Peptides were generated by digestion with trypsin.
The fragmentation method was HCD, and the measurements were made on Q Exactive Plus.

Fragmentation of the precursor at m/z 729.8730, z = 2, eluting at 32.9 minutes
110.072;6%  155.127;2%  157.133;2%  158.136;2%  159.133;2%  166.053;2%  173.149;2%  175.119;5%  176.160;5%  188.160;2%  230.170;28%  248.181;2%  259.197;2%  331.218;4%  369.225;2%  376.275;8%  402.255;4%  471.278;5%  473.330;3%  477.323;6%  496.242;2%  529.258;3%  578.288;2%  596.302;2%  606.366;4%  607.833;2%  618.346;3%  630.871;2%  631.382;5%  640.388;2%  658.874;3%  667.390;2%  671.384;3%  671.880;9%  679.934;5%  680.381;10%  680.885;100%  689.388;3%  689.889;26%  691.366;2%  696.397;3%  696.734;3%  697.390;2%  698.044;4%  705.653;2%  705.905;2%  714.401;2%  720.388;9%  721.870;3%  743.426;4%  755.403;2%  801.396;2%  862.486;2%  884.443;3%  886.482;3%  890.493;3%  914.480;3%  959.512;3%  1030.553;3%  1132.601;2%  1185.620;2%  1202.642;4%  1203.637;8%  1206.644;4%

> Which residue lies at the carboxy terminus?
Lysine, K.

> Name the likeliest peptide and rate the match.
(tmt)-TAS(ph)FHETK(tmt) [confident]

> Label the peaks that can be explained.
110.072: Imm-H; 230.170: cleaved tag; 331.218: b1; 376.275: y1; 402.255: b2; 471.278: b3-H3PO4; 477.323: y2; 606.366: y3; 618.346: b4-H3PO4; 680.885: parent-H3PO4 2+; 743.426: y4; 755.403: b5-H3PO4; 884.443: b6-H3PO4; 890.493: y5; 959.512: y6-H3PO4; 1030.553: y7-H3PO4